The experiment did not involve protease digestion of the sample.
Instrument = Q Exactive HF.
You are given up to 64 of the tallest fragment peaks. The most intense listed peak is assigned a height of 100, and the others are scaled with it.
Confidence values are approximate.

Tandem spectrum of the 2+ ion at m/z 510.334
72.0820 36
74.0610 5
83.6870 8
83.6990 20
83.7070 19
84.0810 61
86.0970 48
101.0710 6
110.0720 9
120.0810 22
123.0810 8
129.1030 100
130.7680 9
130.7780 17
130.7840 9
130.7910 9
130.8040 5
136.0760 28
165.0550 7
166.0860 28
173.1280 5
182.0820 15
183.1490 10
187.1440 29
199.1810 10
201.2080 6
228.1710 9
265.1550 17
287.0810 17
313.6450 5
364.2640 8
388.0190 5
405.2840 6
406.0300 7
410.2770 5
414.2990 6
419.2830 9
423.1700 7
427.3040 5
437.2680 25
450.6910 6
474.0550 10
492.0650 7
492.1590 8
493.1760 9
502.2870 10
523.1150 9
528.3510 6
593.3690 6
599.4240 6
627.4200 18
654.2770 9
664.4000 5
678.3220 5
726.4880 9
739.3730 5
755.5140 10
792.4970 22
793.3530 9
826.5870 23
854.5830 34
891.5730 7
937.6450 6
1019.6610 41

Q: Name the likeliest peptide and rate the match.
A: KVKAKSIVF
Chance of being right: 99%

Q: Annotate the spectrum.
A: immonium K-NH3 84.0810, immonium L/I 86.0970, parent 1019.6610, immonium V 72.0820, b8 854.5830, y1 166.0860, a8 826.5870, immonium F 120.0810, y7 792.4970, y2 265.1550, b7 755.5140, b2 228.1710, b8-NH3^2+ 419.2830, y8 891.5730, y5 593.3690, y6 664.4000, b4-NH3 410.2770, b4 427.3040

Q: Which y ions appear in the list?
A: y1, y2, y5, y6, y7 and y8.